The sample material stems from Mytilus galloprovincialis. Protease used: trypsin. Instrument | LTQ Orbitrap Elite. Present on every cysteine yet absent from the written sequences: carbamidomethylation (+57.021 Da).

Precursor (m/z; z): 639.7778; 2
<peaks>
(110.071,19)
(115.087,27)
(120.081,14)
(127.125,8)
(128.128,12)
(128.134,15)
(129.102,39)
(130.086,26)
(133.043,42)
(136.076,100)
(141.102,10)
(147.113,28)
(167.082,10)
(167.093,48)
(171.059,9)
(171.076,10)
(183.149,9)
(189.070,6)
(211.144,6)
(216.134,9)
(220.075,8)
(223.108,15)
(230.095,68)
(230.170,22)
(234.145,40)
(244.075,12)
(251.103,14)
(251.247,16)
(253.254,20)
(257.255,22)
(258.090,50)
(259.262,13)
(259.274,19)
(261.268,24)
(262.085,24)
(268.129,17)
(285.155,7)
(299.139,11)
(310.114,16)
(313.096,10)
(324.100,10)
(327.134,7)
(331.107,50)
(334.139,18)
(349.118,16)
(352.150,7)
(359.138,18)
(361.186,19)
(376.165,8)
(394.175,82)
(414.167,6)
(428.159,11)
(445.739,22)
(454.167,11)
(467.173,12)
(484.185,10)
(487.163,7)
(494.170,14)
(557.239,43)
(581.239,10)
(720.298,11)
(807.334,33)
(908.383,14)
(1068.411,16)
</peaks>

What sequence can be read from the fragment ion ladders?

The 2+ precursor at m/z 639.7778 corresponds to a neutral mass of 1277.541 Da.

With water plus a proton (19.018) as the starting point, the y ladder from the C-terminus reads:
y1 147.113: +128.095 = K
y2 234.145: +87.032 = S
y3 394.175: +160.030 = C(+57.02)
y4 557.239: +163.064 = Y
y5 720.298: +163.059 = Y
y6 807.334: +87.036 = S
y7 908.383: +101.049 = T
y8 1068.411: +160.028 = C(+57.02)
Beyond the last y ion, up to the whole peptide (MH+): 210.14 = maybe L/I + P; order not shown

Together the steps give [210.14]CTSYYCSK, with each open stretch written as its mass.

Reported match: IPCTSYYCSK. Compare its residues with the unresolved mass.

- IP: calculated 210.137, observed 210.14
Its calculated mass is 1277.542 Da, and the precursor gives 1277.541.

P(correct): 0.99
Peak labels: y1-H2O (129.102), y1-NH3 (130.086), Imm-C(cam) (133.043), Imm-Y (136.076), y1 (147.113), a2 (183.149), b2 (211.144), y2-H2O (216.134), y2 (234.145), int CTS-H2O (331.107), int TSY-H2O (334.139), int CTS (349.118), int TSY (352.150), int PCT (359.138), y3-H2O (376.165), y3 (394.175), int SYY (414.167), int YYC (487.163), y4 (557.239), y5 (720.298), y6 (807.334), y7 (908.383), y8 (1068.411)